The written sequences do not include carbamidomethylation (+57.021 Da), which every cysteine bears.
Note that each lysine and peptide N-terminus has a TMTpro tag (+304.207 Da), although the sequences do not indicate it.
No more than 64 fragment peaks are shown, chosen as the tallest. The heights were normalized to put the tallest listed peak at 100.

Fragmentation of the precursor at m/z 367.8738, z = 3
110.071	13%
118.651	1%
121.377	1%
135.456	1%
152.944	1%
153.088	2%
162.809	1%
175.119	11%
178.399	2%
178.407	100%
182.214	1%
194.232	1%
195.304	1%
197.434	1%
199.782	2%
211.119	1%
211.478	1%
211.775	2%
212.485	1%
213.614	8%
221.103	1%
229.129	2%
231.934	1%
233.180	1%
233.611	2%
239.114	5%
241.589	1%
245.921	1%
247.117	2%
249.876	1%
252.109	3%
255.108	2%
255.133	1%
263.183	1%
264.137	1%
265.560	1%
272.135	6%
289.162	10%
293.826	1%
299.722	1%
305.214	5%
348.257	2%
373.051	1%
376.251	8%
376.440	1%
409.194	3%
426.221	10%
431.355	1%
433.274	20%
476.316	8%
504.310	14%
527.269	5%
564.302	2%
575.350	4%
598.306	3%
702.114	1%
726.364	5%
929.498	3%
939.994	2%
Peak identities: immonium H = 110.071, y1 = 175.119, int TH-CO = 211.119, y3(2+) = 213.614, int TH-H2O = 221.103, int TH = 239.114, int HN = 252.109, y4-H2O(2+) = 255.133, y4(2+) = 264.137, y2-NH3 = 272.135, y2 = 289.162, whole tag = 305.214, a1 = 348.257, b1 = 376.251, y3-NH3 = 409.194, y3 = 426.221, b2 = 433.274, a3 = 476.316, b3 = 504.310, y4 = 527.269, b4 = 575.350, y5 = 598.306, y7 = 726.364
Likeliest peptide: AGAATHNR
Match confidence: very high
Other candidates: nothing close
Modifications: only the fixed ones | Molecular formula: C39[13C]7H77N15[15N]2O14 | Precursor error: -1.4 ppm | Intensity explained: 50% | Bonds covered: 7 of 7 | Organism: Homo sapiens

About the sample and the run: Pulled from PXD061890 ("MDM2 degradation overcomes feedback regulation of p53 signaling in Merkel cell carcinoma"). Material from Homo sapiens was analysed. The digesting enzyme was trypsin. Instrument: Orbitrap Fusion Lumos (fragmentation by HCD).